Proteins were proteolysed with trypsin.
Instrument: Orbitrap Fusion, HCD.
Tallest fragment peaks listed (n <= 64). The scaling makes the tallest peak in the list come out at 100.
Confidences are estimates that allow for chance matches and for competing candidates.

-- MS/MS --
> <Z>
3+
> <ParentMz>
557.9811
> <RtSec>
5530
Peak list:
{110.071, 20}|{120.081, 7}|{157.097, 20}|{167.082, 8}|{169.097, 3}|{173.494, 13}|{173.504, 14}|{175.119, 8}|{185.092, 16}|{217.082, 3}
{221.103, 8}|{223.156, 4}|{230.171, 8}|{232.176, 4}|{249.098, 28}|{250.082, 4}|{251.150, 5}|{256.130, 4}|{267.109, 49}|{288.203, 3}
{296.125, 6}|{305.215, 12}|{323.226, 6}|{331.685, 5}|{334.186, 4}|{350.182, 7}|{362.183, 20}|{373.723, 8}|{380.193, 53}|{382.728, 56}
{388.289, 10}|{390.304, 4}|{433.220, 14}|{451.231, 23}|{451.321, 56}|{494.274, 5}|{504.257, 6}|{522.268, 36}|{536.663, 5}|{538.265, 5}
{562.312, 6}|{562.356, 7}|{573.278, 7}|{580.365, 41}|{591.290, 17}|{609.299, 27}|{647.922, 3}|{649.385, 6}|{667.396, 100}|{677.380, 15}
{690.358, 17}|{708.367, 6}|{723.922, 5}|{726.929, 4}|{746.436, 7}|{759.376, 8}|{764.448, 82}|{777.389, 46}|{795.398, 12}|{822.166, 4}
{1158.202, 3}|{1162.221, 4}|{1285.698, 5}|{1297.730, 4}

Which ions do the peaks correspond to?
451.321: y1 +K[TMTpro] | 580.365: y2 +E | 667.396: y3 +S | 764.448: y4 +P | 382.728: y4^2 | 267.109: b2 +EH | 380.193: b3 +I | 451.231: b4 +A | 522.268: b5 +A | 609.299: b6 +S | 708.367: b7 +V | 795.398: b8 +S | 562.356: y2-18 | 649.385: y3-18 | 746.436: y4-18 | 373.723: y4-18^2 | 249.098: b2-18 | 362.183: b3-18 | 433.220: b4-18 | 504.257: b5-18 | 591.290: b6-18 | 690.358: b7-18 | 777.389: b8-18 | 494.274: a5 | 157.097: int PS-28 | 167.082: int PS-18 | 185.092: int PS | 217.082: int SE | 223.156: int HI-28 | 251.150: int HI | 110.071: imm. H | 305.215: intact tag

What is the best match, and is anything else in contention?
EHIAASVSIPSEK[TMTpro] (firm)